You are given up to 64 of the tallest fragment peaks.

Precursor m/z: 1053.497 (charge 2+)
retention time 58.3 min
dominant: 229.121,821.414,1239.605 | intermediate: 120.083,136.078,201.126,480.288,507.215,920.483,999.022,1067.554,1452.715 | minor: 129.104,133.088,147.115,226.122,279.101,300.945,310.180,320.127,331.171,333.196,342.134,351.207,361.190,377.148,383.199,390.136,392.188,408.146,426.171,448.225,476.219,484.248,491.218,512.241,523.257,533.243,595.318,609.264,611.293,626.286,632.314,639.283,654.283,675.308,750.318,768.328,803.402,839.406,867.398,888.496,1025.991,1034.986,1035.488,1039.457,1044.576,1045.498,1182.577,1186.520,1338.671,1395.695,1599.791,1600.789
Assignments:
y1: 147.115
y2: 310.180
y4: 480.288
y5: 595.318
y7: 821.414
y8: 920.483
y9: 1067.554
y10: 1182.577
y11: 1239.605
y12: 1338.671
y13: 1395.695
y14: 1452.715
y15: 1599.791
b2: 229.121
b3: 392.188
b4: 507.215
b5: 654.283
b7: 768.328
b8: 867.398
b10: 1039.457
b11: 1186.520
y1-H2O: 129.104
y7-H2O: 803.402
b7-H2O: 750.318
a2: 201.126
a5: 626.286
a8: 839.406
YD internal: 279.101
DFG internal: 320.127
PED internal: 342.134
FGGV internal: 361.190
DFGG internal: 377.148
EYD-H2O internal: 390.136
EYD internal: 408.146
YDF internal: 426.171
PEDGL internal: 512.241
PEDGLY internal: 675.308
imm F: 120.083
imm Y: 136.078
y15 M+1: 1600.789
Peptide: VEYDFGGVGDFVPEDGLYK (0.90)
Theoretical neutral mass: 2104.9630 Da; Bonds covered: 15 of 18; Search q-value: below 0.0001; Order not fixed by the main ion series: V1-E2, P13-E14, G16-L17

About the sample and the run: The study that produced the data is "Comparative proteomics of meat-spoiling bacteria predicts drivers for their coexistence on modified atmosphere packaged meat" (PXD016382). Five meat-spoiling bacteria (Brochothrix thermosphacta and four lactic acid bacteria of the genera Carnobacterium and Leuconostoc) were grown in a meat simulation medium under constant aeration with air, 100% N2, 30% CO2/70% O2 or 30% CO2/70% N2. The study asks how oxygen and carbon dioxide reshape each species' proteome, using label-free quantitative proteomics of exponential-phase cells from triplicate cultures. Experimental condition: material: bacterial cells; medium: meat simulation medium; time: exponential growth phase. Digestion protease: trypsin. Instrument used: Q Exactive HF-X. Fragmentation used: HCD.